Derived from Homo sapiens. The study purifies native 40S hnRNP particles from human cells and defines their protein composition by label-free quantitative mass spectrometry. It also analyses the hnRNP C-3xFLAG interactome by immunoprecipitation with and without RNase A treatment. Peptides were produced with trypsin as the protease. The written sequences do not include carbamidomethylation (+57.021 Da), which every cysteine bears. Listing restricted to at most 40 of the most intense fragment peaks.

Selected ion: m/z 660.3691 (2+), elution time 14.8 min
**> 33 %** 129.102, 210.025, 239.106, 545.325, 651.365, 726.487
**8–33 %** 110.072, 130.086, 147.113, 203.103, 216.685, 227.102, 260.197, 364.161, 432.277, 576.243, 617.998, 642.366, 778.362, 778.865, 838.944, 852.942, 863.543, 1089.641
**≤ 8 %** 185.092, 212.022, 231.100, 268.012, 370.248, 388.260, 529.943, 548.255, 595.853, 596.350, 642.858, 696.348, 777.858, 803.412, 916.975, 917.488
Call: ETPEHPLKQIK (confidence 0.99)
Formula: C59H98N16O18
Calculated monoisotopic mass: 1318.7245 Da
Precursor mass error: -0.6 ppm
Matched intensity: 55%
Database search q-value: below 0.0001
Organism: Homo sapiens
Measured neutral mass: 1318.724 Da
Stretches of unproven order: P3-E4, P6-K8
Matched peaks: 110.072: imm(H) | 129.102: y1-H2O | 130.086: y1-NH3 | 147.113: y1 | 203.103: a2 | 227.102: PE internal | 231.100: b2 | 260.197: y2 | 364.161: PEH internal | 370.248: y3-H2O | 388.260: y3 | 432.277: y7++ | 545.325: y9++ | 576.243: b5-H2O | 595.853: y10++ | 596.350: y10++ M+1 | 651.365: precursor-H2O++ | 726.487: y6 | 863.543: y7 | 1089.641: y9